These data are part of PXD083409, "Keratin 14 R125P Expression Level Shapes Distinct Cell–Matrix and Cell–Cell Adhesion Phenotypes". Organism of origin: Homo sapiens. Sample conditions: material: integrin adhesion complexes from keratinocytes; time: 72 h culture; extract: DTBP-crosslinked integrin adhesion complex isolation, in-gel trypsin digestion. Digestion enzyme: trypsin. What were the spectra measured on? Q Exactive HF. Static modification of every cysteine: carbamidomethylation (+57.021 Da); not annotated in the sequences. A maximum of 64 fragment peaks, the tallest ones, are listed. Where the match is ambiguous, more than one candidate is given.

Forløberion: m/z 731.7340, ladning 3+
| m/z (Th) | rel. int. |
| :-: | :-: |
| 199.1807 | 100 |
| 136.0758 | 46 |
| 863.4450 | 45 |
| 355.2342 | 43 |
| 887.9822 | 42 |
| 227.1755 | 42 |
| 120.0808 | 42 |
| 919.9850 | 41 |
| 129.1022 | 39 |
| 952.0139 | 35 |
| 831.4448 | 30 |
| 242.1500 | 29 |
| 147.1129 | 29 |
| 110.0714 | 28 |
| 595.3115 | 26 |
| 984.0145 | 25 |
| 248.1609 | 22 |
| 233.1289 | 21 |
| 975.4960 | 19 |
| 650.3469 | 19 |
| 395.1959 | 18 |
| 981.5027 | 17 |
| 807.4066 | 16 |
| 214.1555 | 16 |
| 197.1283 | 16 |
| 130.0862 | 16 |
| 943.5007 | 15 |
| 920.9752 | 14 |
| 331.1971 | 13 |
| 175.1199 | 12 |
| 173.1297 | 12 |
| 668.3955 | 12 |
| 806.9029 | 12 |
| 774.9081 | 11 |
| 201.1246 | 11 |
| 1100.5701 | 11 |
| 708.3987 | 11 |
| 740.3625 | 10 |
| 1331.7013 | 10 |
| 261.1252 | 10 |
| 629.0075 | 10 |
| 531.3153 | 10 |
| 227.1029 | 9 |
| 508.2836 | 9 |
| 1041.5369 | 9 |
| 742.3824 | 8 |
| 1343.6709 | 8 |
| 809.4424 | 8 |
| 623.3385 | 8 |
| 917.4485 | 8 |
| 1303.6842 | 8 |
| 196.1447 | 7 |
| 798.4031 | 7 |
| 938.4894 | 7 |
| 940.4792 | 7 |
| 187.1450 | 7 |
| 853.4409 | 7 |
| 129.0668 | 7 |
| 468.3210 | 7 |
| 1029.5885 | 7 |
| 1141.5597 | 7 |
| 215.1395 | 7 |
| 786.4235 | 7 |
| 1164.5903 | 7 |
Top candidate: LLQIIERYPEETLSLM[Oxidation]TK
Probability: 0.99
PTMs: oxidation on M16 | Formula: C98H165N23O31S | Theoretical neutral mass: 2192.1763 Da | Precursor error: +1.8 ppm | Intensity explained: 74% | Bond coverage: 14 of 17 | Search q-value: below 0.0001 | Organism: Homo sapiens | Order not shown by the fragments: R7-Y8, P9-E10
Peak annotations:
ion	m/z
y1	147.1129
y2	248.1609
y3	395.1959
y4	508.2836
y5	595.3115
y6	708.3987
y7	809.4424
y8	938.4894
y10	1164.5903
y12^2	742.3824
y13^2	806.9029
y14^2	863.4450
y15^2	919.9850
y16^2	984.0145
b2	227.1755
b3	355.2342
b4	468.3210
y1-H2O	129.1022
y1-NH3	130.0862
y3-CH4SO	331.1971
y5-CH4SO	531.3153
y14-CH4SO^2	831.4448
y15-CH4SO^2	887.9822
y16-CH4SO^2	952.0139
y16-NH3^2	975.4960
a2	199.1807
int. LS-CO	173.1297
int. TL-CO	187.1450
int. TL-H2O	197.1283
int. LS	201.1246
int. LQ-CO	214.1555
int. TL	215.1395
int. PE	227.1029
int. YP-CO	233.1289
int. LQ	242.1500
int. YP	261.1252
imm(Y)	136.0758
y13^2+i	807.4066